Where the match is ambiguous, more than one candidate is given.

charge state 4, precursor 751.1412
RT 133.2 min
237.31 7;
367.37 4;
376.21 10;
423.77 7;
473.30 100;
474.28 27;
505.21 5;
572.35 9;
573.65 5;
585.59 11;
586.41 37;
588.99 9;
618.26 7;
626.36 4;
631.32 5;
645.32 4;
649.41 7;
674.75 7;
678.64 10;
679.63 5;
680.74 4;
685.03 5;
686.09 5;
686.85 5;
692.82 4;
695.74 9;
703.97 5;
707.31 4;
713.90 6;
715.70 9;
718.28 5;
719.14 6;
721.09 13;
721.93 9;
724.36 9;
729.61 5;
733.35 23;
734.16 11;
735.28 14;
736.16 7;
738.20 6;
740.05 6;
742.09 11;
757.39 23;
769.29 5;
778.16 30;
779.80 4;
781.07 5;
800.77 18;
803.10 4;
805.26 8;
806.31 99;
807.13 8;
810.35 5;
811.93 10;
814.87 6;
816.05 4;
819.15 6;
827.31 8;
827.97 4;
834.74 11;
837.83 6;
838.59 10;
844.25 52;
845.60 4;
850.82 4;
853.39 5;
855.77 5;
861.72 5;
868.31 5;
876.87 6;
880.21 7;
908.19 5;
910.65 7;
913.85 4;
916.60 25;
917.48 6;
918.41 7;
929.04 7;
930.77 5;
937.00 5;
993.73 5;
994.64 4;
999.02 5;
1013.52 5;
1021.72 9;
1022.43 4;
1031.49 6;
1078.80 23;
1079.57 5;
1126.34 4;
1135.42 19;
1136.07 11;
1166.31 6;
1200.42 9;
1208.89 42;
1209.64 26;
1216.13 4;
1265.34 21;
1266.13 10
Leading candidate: IC(+57.02)EDSAEILDSDVLDRPLNIM(+15.99)IPK(+229.16) (99%)
Modifications: carbamidomethylation on C2, oxidation on M21 and a TMT 6/10/11-plex tag on K24
Chemical formula: C126[13C]4H218N31[15N]O44S2
Monoisotopic mass: 3000.5351 Da
Precursor error: +0.2 ppm
Bonds covered: 13 of 23
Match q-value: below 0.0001
Source protein: Transportin-1 (TNPO1, Q92973)
Position in protein: 163-186
Protein's organism: Homo sapiens
What each peak is: [(376.21, "y1"), (473.30, "y2"), (474.28, "y2 isotope"), (586.41, "y3"), (695.74, "y16+++"), (724.36, "b13++"), (733.35, "y4"), (734.16, "y4 isotope"), (778.16, "y11++"), (805.26, "b7"), (827.31, "y12++"), (838.59, "b15++"), (916.60, "b16++"), (918.41, "b8"), (1021.72, "b18++"), (1031.49, "b9"), (1078.80, "b19++"), (1135.42, "b20++"), (1208.89, "b21++"), (1265.34, "b22++")]

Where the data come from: This sample is of Homo sapiens origin. Sample details: strain: SH-SY5Y; material: cell lysate; extract: streptavidin enrichment of probe-labelled proteins. Proteins were proteolysed with trypsin. Instrument: Orbitrap Fusion Lumos (fragmentation by CID). The fragment scans are low resolution (about ±0.5 m/z).